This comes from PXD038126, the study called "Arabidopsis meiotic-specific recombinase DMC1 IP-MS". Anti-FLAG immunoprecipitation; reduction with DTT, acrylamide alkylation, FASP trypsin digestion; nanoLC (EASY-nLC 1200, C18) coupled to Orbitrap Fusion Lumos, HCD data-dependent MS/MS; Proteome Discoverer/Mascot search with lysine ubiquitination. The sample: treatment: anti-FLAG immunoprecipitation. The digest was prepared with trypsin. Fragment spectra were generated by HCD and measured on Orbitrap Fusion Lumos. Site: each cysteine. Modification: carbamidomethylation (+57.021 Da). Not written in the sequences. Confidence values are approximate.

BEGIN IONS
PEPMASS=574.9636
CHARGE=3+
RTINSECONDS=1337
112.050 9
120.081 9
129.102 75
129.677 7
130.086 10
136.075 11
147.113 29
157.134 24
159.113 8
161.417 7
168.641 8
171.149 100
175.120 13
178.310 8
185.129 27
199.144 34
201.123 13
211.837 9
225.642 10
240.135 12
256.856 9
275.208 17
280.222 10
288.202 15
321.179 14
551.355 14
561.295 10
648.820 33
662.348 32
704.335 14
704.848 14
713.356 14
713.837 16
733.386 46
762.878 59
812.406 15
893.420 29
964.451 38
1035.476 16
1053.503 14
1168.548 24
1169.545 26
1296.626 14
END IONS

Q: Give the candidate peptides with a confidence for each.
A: VVVEKDEDEEIYKK
Conf.: 99%
Lower-ranked matches: -

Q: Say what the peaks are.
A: 129.102 = y1-H2O, 130.086 = y1-NH3, 136.075 = immonium Y, 147.113 = y1, 171.149 = a2, 199.144 = b2, 275.208 = y2, 551.355 = y4, 648.820 = y10 2+, 704.335 = y11-H2O 2+, 762.878 = y12 2+, 812.406 = y13 2+, 1053.503 = y8, 1168.548 = y9, 1169.545 = y9 isotope, 1296.626 = y10

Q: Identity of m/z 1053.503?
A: m/z 1053.503 corresponds to y8, i.e. the last 8 residues (EDEEIYKK), charge 1+.

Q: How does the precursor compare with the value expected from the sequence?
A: Computed m/z 574.9647, giving -2.0 ppm error.

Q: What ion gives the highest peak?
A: m/z 171.149 is assigned as a2, that is, the first 2 residues (VV), charge 1+, minus CO.

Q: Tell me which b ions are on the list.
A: b2.